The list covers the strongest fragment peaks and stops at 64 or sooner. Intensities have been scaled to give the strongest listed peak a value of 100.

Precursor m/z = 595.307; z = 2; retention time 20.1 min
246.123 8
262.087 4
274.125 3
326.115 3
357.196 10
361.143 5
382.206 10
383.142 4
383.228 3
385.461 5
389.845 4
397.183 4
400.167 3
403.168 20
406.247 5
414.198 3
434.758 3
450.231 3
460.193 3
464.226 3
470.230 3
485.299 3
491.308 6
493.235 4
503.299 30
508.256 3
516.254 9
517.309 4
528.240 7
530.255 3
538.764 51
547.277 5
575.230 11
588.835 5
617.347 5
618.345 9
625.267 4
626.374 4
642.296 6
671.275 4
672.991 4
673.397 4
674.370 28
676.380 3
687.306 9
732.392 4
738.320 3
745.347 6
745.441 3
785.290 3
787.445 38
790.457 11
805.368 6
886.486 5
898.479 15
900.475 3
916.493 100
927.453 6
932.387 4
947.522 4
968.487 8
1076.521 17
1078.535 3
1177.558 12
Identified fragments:
mz,ion
406.247,y3
503.299,y4
617.347,y5
674.370,y6
787.445,y7
916.493,y8
1076.521,y9
538.764,y9²⁺
274.125,b2
403.168,b3
516.254,b4
687.306,b6
898.479,y8-H2O
450.231,y8-NH3²⁺
530.255,y9-NH3²⁺
246.123,a2
357.196,internal PMK
382.206,internal LGNP
400.167,internal GNPM
414.198,internal ELGN
Possible identities: {"LC[+57.0215]ELGNPMKK": "near certain, 99%"}
Modifications: carbamidomethylation on C2; Calculated mass: 1188.5995 Da; Intensity explained: 63%; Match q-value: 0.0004; Protein: Integrin alpha-IIb (ITGA2B, P08514); Taxon: Homo sapiens; Observed mass: 1188.599 Da; Cleavage: one end was not made by the enzyme; Order not shown by the fragments: M8-K10

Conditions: This one is from Homo sapiens. Digest: trypsin. MS instrument: maXis.